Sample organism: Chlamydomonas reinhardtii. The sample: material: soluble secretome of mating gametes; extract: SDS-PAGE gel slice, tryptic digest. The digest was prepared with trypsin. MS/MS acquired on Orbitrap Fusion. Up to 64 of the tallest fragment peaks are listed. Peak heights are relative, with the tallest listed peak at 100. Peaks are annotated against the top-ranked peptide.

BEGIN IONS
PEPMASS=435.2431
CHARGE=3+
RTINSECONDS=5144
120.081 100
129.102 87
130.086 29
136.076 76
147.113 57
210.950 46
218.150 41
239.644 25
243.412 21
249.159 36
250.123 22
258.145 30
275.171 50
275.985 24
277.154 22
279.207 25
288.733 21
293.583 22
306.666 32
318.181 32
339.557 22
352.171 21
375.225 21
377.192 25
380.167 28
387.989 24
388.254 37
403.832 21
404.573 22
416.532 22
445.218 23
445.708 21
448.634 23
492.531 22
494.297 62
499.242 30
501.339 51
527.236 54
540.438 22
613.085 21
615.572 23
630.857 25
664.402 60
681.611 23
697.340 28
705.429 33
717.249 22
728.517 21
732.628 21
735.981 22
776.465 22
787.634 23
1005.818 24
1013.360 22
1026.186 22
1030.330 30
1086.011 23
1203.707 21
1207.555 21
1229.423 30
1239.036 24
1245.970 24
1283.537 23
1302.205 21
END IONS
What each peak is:
imm F	120.081
y1-18	129.102
imm Y	136.076
y4	494.297
y6	664.402
y1	147.113
b6	527.236
y2	218.150
FIG internal	318.181
a6	499.242
y1-17	130.086
b5	380.167
b8	697.340
a5	352.171
ID: GGGHAFIGLYLAK
Reliability: 0.99
Chemical formula: C62H94N16O15
Calculated mass: 1302.7085 Da
Cleavages seen: 7 of 12
Order not shown by the fragments: G1-A5, Y10-L11